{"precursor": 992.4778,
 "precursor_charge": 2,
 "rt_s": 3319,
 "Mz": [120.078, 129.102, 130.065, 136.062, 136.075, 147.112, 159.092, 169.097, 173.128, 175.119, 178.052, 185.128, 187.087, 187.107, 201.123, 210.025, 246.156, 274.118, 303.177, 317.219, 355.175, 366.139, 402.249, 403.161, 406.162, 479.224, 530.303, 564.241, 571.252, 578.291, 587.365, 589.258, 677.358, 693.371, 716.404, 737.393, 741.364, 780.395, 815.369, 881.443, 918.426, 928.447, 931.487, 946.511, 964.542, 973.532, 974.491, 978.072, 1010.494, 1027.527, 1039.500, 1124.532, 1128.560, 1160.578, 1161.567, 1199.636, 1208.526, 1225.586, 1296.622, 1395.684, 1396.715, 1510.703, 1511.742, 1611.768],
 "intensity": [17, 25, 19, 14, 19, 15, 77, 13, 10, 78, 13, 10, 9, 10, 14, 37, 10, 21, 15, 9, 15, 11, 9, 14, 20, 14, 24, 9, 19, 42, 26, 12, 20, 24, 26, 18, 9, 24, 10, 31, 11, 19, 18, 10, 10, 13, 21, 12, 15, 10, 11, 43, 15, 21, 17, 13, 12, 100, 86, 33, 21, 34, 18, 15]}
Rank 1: VSWTDVATNETSYQVQR (confidence 0.99)
Modified residues: none | Formula: C85H130N24O31 | Share of listed intensity explained: 53% | Bonds covered: 15 of 16 | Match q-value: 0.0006 | Protein match: Cellulase (MELA_02782, A0A564ZM22) | Residues: 1270-1286 | Observed mass: 1982.941 Da
Ions assigned: 136.075 is Y immonium, 159.092 is W immonium, 169.097 is b2-H2O, 175.119 is y1, 187.107 is b2, 274.118 is int(SW), 303.177 is y2, 355.175 is b3-H2O, 402.249 is y3, 403.161 is int(WTD), 530.303 is y4, 571.252 is b5-H2O, 589.258 is b5, 693.371 is y5, 741.364 is b7-H2O, 780.395 is y6, 881.443 is y7, 1010.494 is y8, 1124.532 is y9, 1225.586 is y10, 1296.622 is y11, 1395.684 is y12, 1510.703 is y13, 1611.768 is y14

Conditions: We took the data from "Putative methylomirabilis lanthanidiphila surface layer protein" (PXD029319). Sample: Candidatus Methylomirabilis lanthanidiphila. Sample conditions: material: enriched S-layer patches from bioreactor enrichment culture; medium: nitrite mineral medium with methane; extract: S-layer enrichment (SDS boiling, ultracentrifugation). Proteins were proteolysed with trypsin. These spectra were measured on Q Exactive.